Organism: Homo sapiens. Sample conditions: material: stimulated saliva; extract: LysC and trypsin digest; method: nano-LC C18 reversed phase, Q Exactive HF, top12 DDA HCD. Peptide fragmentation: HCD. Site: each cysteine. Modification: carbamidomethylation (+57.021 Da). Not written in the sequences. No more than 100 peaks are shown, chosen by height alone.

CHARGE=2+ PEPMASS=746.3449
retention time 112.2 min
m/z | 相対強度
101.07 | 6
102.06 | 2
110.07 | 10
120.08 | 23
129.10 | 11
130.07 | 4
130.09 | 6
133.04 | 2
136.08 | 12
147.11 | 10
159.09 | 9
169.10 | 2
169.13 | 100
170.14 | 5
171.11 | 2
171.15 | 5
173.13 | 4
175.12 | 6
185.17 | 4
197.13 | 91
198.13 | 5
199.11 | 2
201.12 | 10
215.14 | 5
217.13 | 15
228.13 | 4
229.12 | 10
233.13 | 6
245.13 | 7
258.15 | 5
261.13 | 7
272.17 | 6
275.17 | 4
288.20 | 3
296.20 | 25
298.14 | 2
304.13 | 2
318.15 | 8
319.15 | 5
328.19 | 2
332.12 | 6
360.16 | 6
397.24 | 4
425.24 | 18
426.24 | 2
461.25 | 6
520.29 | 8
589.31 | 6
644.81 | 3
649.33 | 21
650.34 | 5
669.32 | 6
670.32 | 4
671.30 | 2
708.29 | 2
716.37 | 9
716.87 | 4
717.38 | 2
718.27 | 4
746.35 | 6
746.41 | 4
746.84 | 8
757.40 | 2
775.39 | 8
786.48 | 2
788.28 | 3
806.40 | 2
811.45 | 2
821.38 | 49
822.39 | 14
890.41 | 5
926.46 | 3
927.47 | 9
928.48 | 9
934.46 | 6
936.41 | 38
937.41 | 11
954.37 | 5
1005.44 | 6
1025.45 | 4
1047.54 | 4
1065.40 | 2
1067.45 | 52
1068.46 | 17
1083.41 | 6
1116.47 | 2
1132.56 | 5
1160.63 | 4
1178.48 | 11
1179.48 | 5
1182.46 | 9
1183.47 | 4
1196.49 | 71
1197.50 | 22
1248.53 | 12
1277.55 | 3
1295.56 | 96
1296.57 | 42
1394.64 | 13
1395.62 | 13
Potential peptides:
1. PVVEMDGDEMTRI (prob. 99%)
Elemental formula: C61H102N16O23S2
Calculated monoisotopic mass: 1490.6745 Da
Matched intensity: 67%
Bonds covered: 9 of 12
Order not fixed by the main ion series: G7-D8, M10-T11, R12-I13
What each peak is:
| m/z | ion |
|---|---|
| 102.06 | E immonium |
| 169.13 | a2+ |
| 170.14 | a2+ isotope |
| 197.13 | b2+ |
| 198.13 | b2+ isotope |
| 201.12 | int VE-CO |
| 229.12 | int VE |
| 288.20 | y2+ |
| 296.20 | b3+ |
| 328.19 | int VVE |
| 397.24 | a4+ |
| 425.24 | b4+ |
| 426.24 | b4+ isotope |
| 520.29 | y4+ |
| 649.33 | y5+ |
| 650.34 | y5+ isotope |
| 671.30 | b6+ |
| 746.35 | parent++ |
| 746.84 | parent++ isotope |
| 821.38 | y7+ |
| 822.39 | y7+ isotope |
| 936.41 | y8+ |
| 937.41 | y8+ isotope |
| 1067.45 | y9+ |
| 1068.46 | y9+ isotope |
| 1178.48 | y10-H2O+ |
| 1179.48 | y10-H2O+ isotope |
| 1196.49 | y10+ |
| 1197.50 | y10+ isotope |
| 1277.55 | y11-H2O+ |
| 1295.56 | y11+ |
| 1296.57 | y11+ isotope |
| 1394.64 | y12+ |
Likely also present: PFDQDDWGAWQK/2 at m/z 746.83, with y1+ 147.11, b2+ 245.13, y2+ 275.17, b3+ 360.16, y3+ 461.25, y5+ 589.31, b6+ 718.27, y6+ 775.39, y7+ 890.41, y8+ 1005.44, y10+ 1248.53